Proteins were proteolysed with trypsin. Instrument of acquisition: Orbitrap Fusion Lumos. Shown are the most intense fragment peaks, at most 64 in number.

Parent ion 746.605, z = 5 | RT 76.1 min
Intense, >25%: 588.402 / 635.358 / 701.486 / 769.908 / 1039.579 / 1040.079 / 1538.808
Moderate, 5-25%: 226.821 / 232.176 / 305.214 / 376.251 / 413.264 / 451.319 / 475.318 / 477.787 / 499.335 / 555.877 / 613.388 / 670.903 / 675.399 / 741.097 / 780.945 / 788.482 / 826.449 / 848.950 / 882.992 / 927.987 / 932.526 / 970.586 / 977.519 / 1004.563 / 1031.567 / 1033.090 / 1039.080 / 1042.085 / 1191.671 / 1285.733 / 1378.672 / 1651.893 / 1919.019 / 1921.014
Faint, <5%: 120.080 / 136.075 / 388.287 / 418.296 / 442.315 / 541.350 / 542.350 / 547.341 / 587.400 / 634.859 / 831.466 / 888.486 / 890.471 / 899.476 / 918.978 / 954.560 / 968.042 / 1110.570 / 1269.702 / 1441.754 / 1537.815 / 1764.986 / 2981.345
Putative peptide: [TMTpro]-IEQLFQQPHDGVTGVNTGYDDLNK[TMTpro]K[TMTpro]
Confidence: almost certain
Modifications: a TMTpro tag on the N-terminus, a TMTpro tag on K24 and a TMTpro tag on K25 | Order taken from the database: F5-Q7, P8-V12, G18-Y19
Assigned peaks:
y(6)^2	670.903
y(8)^2	780.945
y(1)	451.319
y(3)^2	499.335
b(3)	675.399
b(14)^2	927.987
b(4)	788.482
b(15)^2	977.519
b(12)^2	848.950
y(5)^2	613.388
y(4)^2	555.877
b(7)	1191.671
whole tag	305.214
y(2)^2	442.315
imm(Y)	136.075
b(13)-H2O^2	890.471
b(1)	418.296
b(14)-H2O^2	918.978
imm(F)	120.080
b(13)^2	899.476
y(9)^2	831.466
b(2)	547.341
y(10)^2	888.486
Probable co-eluting peptide: [TMTpro]-AVLLPGDLSDEK[TMTpro]FAR/3 at m/z 747.10, with b(2) 475.318, b(3) 588.402, b(4) 701.486, y(5) 954.560, b(7) 970.586, y(8) 1269.702, b(10) 1285.733, y(10) 1441.754, y(11) 1538.808, y(12) 1651.893, y(13) 1764.986